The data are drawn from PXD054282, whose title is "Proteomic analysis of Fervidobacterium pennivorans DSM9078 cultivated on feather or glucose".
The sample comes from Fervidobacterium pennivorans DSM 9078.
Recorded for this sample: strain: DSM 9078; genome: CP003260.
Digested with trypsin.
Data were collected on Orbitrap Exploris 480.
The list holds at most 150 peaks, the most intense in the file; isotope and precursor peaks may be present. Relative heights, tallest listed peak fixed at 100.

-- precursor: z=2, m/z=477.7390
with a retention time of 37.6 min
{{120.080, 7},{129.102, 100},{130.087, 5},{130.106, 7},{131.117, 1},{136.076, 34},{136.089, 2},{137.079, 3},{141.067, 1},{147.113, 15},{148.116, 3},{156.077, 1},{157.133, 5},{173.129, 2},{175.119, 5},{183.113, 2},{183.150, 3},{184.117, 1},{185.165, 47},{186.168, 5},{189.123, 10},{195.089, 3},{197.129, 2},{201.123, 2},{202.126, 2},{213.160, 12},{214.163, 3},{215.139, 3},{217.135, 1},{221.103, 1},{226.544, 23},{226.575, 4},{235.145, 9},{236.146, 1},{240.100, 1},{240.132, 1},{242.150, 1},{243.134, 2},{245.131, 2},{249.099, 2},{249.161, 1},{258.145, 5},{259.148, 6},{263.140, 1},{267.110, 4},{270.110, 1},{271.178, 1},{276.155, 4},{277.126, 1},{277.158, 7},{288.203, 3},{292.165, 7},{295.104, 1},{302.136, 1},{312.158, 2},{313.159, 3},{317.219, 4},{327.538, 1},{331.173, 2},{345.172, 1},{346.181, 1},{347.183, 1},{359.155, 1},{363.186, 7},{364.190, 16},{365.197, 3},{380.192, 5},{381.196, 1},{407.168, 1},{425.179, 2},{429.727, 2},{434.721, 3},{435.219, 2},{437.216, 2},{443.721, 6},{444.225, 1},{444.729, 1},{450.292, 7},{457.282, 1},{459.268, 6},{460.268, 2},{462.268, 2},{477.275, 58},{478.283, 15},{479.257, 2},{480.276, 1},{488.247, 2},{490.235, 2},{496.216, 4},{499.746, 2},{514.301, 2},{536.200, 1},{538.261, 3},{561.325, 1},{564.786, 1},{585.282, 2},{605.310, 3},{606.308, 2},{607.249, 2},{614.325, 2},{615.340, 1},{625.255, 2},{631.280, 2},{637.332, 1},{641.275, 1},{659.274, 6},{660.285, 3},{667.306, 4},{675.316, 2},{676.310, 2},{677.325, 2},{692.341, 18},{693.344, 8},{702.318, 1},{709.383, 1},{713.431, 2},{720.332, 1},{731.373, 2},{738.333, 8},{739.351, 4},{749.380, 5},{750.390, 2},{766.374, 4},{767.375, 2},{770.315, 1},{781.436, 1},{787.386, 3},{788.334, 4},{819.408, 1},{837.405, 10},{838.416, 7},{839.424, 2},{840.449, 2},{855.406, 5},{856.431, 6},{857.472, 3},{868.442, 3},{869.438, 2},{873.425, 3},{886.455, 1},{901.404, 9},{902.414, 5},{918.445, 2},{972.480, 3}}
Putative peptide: VYSGMELR
ID confidence: fairly confident, 95%
Monoisotopic mass: 953.4641 Da
Precursor error: -0.6 ppm
Bond coverage: 5 of 7
From protein: DNA-directed RNA polymerase subunit beta' (rpoC, H9UF08)
Protein positions: 224-231
Taxon: Fervidobacterium pennivorans
Assignments:
ion	m/z
y1	175.119
y2	288.203
y5	605.310
y6	692.341
y7	855.406
b2	263.140
y2-NH3	271.178
y6-NH3	675.316
b2-H2O	245.131
a2	235.145
immonium Y	136.076
immonium Y 13C	137.079
a2 13C	236.146
y5 13C	606.308
y6 13C	693.344